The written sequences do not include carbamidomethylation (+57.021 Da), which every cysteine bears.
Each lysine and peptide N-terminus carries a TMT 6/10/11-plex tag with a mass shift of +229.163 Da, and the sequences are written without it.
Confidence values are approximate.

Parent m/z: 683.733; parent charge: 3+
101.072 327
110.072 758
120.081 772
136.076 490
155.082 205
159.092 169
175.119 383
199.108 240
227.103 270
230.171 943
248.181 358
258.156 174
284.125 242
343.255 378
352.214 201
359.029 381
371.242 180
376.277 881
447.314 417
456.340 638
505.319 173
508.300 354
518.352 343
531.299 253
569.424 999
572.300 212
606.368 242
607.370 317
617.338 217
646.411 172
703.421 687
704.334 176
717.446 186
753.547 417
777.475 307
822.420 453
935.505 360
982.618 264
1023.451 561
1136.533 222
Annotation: y1 +R at 175.119, y4 +HIM(ox) at 572.300, b1 +L at 343.255, b2 +I at 456.340, b3 +I at 569.424, b5 +LA at 753.547, b8 +N(deam)GG at 982.618, y2-CH4SO at 258.156, y3-CH4SO at 371.242, y4-CH4SO at 508.300, y5-CH4SO at 607.370, y7-CH4SO at 777.475, internal-GPE at 284.125, imm. H at 110.072, cleaved tag at 230.171
First choice: LIILAN(deam)GGPEGLVHIM(ox)R
Match confidence: low
Not ruled out: -
Neutral mass: 2048.177 Da

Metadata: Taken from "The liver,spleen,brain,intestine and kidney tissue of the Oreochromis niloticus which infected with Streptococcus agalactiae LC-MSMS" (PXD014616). The specimen is from Oreochromis niloticus niloticus. Sample conditions: fraction: 5. Digestion enzyme: trypsin. Data were collected with HCD fragmentation on Q Exactive.